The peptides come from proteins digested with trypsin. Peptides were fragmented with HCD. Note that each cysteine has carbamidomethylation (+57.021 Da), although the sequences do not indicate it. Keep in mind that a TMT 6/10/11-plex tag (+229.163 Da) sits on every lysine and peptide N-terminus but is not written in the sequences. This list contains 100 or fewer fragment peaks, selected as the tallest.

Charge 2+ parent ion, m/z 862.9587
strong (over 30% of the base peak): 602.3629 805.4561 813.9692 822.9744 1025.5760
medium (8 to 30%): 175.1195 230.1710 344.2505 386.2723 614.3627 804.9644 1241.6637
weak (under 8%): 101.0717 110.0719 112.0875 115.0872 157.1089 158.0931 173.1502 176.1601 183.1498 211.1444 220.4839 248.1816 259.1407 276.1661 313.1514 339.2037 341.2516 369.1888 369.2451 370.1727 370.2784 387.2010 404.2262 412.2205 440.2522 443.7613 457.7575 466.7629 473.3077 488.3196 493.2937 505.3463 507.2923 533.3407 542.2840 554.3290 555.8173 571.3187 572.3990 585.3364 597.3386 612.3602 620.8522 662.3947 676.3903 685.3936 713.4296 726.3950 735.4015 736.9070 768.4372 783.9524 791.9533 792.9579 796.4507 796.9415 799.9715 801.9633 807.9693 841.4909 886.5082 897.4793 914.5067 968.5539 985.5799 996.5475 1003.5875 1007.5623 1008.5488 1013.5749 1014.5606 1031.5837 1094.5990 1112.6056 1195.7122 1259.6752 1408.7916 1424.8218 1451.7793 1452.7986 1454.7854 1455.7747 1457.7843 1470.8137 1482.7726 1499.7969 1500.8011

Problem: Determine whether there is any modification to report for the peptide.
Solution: Yes, phosphorylation on S3.

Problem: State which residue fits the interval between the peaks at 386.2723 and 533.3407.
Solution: Here the gap is 147.0684, a match for phenylalanine (F) with its residue mass of 147.0684.

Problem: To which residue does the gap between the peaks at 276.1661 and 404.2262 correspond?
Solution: Spacing 128.0601 -> glutamine (Q), residue mass 128.0586.

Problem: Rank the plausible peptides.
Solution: RFS[+79.9663]PSQVPIQTR 99%

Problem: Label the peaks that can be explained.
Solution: 175.12 (y1 +R), 276.17 (y2 +T), 404.23 (y3 +Q), 614.36 (y5 +PI), 713.43 (y6 +V), 841.49 (y7 +Q), 1025.58 (y9 +PS), 386.27 (b1 +R), 533.34 (b2 +F), 157.11 (y1-H2O), 158.09 (y1-NH3), 259.14 (y2-NH3), 387.20 (y3-NH3), 597.34 (y5-NH3), 1007.56 (y9-H2O), 1008.55 (y9-NH3), 1094.60 (y10-H3PO4), 1241.66 (y11-H3PO4), 602.36 (b3-H3PO4), 914.51 (b6-H3PO4), 457.76 (b6-H3PO4++), 1013.57 (b7-H3PO4), 507.29 (b7-H3PO4++), 555.82 (b8-H3PO4++), 612.36 (b9-H3PO4++), 676.39 (b10-H3PO4++), 505.35 (a2), 813.97 (p-H3PO4++), 183.15 (PI-CO internal), 211.14 (PI internal), 313.15 (PSQ internal), 339.20 (PIQ internal), 412.22 (PSQV internal), 440.25 (PIQT internal), 101.07 (imm. Q), 112.09 (imm. R-NH3), 230.17 (cleaved tag)

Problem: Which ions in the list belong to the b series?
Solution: b1 and b2.

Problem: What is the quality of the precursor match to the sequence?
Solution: The error is +3.2 ppm, given a calculated m/z of 862.9560.